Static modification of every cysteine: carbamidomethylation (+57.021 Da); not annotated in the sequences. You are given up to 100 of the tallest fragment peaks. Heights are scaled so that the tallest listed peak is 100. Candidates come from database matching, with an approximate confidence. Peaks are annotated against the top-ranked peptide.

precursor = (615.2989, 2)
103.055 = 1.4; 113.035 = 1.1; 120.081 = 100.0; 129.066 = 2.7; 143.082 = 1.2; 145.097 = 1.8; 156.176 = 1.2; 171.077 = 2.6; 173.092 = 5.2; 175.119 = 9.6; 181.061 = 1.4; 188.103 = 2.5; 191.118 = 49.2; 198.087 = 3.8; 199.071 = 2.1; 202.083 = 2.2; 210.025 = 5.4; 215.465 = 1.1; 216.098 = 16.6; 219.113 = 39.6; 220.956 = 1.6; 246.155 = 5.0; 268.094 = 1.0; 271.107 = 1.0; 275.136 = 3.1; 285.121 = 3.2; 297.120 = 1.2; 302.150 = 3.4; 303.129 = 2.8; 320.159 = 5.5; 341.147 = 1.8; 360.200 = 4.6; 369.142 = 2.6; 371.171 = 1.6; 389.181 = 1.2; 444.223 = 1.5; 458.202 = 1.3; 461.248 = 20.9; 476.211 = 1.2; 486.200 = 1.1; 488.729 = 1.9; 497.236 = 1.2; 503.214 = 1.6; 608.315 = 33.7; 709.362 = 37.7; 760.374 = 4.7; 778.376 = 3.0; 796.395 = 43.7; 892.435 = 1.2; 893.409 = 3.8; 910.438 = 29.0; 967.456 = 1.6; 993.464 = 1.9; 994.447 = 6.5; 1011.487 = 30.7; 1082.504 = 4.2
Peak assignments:
imm(F)	120.081
a2	191.118
y7	796.395
b2	219.113
y6	709.362
y5	608.315
y9	1011.487
y8	910.438
y4	461.248
int TN	216.098
y1	175.119
b3	320.159
int AT	173.092
y2	246.155
y3	360.200
y8-NH3	893.409
int TN-H2O	198.087
b3-H2O	302.150
int TNS-H2O	285.121
y7-H2O	778.376
int TNS	303.129
int TN-CO	188.103
int NS	202.083
int AT-CO	145.097
y4-NH3	444.223
y9-H2O²⁺	497.236
y8-H2O	892.435
First choice: FATNSTFTNAR, firm, 99%
Monoisotopic mass: 1228.5836 Da
Precursor mass error: -0.3 ppm
Matched intensity: 88%
Observed mass: 1228.583 Da

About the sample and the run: The peptides result from digestion with trypsin. Mass spectrometer used: Orbitrap Fusion. The peak lists were processed by MaxQuant, which moves fragments of known charge to their 1+ m/z.